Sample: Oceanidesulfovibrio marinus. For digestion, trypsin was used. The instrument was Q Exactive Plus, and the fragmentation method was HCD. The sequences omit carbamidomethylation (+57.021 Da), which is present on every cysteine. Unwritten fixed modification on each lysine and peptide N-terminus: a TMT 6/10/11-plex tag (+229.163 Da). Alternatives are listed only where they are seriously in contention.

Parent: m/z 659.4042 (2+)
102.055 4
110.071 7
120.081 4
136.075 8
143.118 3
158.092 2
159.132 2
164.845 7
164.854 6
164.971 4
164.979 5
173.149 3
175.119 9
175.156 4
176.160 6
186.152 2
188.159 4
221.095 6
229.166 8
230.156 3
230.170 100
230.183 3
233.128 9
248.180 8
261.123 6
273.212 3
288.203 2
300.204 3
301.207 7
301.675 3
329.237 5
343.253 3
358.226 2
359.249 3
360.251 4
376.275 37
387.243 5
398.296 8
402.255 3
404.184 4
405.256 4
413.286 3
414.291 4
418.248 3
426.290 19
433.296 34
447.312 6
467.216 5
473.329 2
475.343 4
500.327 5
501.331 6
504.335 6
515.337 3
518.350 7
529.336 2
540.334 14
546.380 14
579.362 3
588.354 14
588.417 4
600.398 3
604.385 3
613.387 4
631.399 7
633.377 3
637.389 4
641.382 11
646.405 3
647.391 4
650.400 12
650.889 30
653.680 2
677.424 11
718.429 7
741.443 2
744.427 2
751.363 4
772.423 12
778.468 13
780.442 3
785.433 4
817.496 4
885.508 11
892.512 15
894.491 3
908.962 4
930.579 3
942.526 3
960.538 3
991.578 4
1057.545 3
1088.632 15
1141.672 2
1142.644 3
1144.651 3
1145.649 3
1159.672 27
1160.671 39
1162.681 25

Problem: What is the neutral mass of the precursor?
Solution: 1316.794 Da. Working: subtract the proton mass 1.00728 from the m/z, then multiply by 2.

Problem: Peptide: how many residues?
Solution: Number of residues: 8.

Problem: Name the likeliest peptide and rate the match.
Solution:
#1 PVNTMIGK [99%]

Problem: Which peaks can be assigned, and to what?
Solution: 376.28 is y1, 433.30 is y2, 546.38 is y3, 677.42 is y4, 778.47 is y5, 892.51 is y6, 991.58 is y7, 426.29 is b2, 540.33 is b3, 641.38 is b4, 772.42 is b5, 885.51 is b6, 942.53 is b7, 359.25 is y1-NH3, 398.30 is a2, 613.39 is a4, 744.43 is a5, 650.40 is p-H2O²⁺, 650.89 is p-NH3²⁺, 230.17 is cleaved tag

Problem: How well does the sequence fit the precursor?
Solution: Calc. m/z 659.4019, error +3.5 ppm.

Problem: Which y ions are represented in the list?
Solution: y1, y2, y3, y4, y5, y6 and y7.

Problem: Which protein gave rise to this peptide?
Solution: HAMP domain-containing protein (E8L03_08065, A0ABX6NGQ5), residues 349 to 356; the same sequence is also encoded elsewhere (other genes: 1).

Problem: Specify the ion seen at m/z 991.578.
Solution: m/z 991.578 is y7: the last 7 residues (VNTMIGK), charge 1+.